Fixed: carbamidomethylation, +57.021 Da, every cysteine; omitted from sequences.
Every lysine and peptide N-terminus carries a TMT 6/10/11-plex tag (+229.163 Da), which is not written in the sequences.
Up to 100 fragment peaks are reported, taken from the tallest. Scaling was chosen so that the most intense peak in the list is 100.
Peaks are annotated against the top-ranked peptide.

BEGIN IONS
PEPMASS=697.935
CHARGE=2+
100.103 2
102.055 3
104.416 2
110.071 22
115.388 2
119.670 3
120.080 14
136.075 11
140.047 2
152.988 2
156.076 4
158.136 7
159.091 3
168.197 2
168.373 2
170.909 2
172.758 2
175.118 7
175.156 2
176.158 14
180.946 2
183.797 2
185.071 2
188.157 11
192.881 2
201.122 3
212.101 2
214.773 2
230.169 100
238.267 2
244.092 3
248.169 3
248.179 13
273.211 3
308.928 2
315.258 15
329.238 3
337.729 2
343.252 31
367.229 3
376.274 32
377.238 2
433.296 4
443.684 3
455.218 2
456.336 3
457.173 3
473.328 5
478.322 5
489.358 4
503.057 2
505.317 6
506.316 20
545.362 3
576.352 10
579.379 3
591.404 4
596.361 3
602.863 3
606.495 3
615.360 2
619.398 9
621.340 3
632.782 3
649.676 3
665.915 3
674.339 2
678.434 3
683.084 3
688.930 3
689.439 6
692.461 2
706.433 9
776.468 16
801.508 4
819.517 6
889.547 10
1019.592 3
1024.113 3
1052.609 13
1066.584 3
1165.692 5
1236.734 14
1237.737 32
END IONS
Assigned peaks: y1 +K 376.27 | y2 +E 505.32 | y3 +A 576.35 | y4 +L 689.44 | y5 +S 776.47 | y6 +L 889.55 | y7 +Y 1052.61 | b1 +L 343.25 | b2 +Y 506.32 | b3 +L 619.40 | b4 +S 706.43 | b5 +L 819.52 | b7 +AE 1019.59 | b5-H2O 801.51 | a1 315.26 | a2 478.32 | a3 591.40 | a4 678.43 | parent-H2O++ 688.93 | immonium E 102.06 | immonium Y 136.08 | whole tag 230.17
Top hit: LYLSLAEK
Probability: 99%
Modified residues: only the fixed ones; Elemental formula: C60[13C]8H113N11[15N]2O17; Calculated monoisotopic mass: 1393.8586 Da; Explained intensity: 53%; Cleavages seen: 7 of 7; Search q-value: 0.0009; Protein match: Uncharacterized protein (NEMVEDRAFT_v1g199564, A7RN39); Organism: Nematostella vectensis; Order not shown by the fragments: none

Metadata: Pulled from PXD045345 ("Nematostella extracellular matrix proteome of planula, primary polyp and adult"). Organism(s): Nematostella vectensis. The sample: material: decellularized mesoglea (extracellular matrix). Enzyme used for proteolysis: trypsin. Acquisition instrument: Q Exactive.